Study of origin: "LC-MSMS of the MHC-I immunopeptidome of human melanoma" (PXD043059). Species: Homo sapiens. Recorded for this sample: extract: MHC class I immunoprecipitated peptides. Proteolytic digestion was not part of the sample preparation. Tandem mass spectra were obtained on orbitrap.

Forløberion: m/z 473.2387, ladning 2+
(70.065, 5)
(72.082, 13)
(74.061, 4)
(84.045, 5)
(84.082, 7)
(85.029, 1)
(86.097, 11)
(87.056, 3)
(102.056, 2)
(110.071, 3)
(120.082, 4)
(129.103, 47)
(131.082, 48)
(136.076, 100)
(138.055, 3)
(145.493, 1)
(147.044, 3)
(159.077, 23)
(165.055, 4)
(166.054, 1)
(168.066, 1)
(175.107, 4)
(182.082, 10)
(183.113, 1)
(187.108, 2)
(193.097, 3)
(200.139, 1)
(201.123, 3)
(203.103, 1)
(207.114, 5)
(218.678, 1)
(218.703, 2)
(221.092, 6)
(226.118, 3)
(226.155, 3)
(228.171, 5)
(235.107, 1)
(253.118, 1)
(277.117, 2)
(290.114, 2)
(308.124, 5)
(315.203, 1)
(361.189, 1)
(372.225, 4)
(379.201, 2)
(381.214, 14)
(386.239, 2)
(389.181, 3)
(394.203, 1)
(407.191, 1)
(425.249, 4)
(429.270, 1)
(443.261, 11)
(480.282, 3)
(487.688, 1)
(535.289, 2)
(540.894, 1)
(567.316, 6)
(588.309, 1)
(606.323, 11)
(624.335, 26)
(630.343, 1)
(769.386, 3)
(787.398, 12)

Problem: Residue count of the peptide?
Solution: The peptide has 9 residues.

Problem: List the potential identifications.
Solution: SAYGSVKAY
Assignment confidence: 0.99

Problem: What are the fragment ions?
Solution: 182.082 -> y1 | 253.118 -> y2 | 381.214 -> y3 | 480.282 -> y4 | 567.316 -> y5 | 624.335 -> y6 | 787.398 -> y7 | 394.203 -> y7^2 | 159.077 -> b2 | 235.107 -> y2-H2O | 606.323 -> y6-H2O | 769.386 -> y7-H2O | 131.082 -> a2 | 187.108 -> internal-SV | 193.097 -> internal-YG-CO | 200.139 -> internal-KA | 221.092 -> internal-YG | 228.171 -> internal-VK | 290.114 -> internal-YGS-H2O | 308.124 -> internal-YGS | 315.203 -> internal-SVK | 372.225 -> internal-GSVK | 386.239 -> internal-SVKA | 407.191 -> internal-YGSV | 72.082 -> imm. V | 84.082 -> imm. K-NH3 | 136.076 -> imm. Y

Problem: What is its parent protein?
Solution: Annexin A2 (ANXA2, P07355), residues 22 to 30; number of other genes with the same peptide: 1.

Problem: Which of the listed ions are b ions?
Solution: b2.

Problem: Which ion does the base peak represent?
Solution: The annotation at m/z 136.076 is imm. Y, which stands for the immonium ion of tyrosine.